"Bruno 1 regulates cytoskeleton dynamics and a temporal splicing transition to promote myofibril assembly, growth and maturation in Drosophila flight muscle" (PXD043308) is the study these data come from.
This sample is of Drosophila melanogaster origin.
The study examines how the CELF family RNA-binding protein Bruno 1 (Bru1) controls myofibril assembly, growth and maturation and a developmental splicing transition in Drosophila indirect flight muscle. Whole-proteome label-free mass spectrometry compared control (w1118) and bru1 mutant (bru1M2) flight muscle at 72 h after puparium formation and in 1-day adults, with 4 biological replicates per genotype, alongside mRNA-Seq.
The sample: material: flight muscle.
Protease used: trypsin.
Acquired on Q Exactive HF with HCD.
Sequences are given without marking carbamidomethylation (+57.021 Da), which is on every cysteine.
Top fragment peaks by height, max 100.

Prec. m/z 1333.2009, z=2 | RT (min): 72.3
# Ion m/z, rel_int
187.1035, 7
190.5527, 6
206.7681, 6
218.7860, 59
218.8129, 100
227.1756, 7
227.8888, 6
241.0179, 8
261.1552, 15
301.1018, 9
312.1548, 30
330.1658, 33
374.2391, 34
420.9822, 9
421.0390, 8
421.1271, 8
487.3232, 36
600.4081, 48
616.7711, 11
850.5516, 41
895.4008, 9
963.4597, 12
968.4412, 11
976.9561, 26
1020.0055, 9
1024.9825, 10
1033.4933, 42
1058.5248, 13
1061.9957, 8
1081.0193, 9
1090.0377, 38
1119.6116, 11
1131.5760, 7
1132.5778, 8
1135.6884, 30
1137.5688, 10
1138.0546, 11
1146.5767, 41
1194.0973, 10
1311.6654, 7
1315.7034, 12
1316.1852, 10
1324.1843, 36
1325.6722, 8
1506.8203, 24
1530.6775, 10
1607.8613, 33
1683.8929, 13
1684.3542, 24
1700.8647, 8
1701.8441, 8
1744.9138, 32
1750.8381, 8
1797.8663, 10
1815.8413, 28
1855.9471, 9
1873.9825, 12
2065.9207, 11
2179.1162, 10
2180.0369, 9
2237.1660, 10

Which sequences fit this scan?
ESLVYSLEHTNQEGLDHILLLNK
Chance of being right: 0.99

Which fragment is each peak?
{"internal IL": 227.1756, "y2": 261.1552, "b3-H2O": 312.1548, "b3": 330.1658, "y3": 374.2391, "y4": 487.3232, "y5": 600.4081, "y7": 850.5516, "b17-NH3^2+": 968.4412, "b17^2+": 976.9561, "b18-NH3^2+": 1024.9825, "b18^2+": 1033.4933, "b9": 1058.5248, "b19^2+": 1090.0377, "y10": 1135.6884, "b20-H2O^2+": 1137.5688, "b20-NH3^2+": 1138.0546, "b20^2+": 1146.5767, "precursor-H2O^2+": 1324.1843, "y13": 1506.8203, "y14": 1607.8613, "b16": 1815.8413, "y16-H2O": 1855.9471, "y16": 1873.9825, "y19": 2237.1660}

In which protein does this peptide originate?
Delta(3,5)-Delta(2,4)-dienoyl-CoA isomerase, mitochondrial (Dmel\CG9577, Q9W5W8), residues 263 to 285.

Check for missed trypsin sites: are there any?
There are none.

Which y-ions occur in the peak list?
y2, y3, y4, y5, y7, y10, y13, y14, y16 and y19.

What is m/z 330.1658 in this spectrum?
m/z 330.1658 is labelled b3, which refers to the first 3 residues (ESL), charge 1+.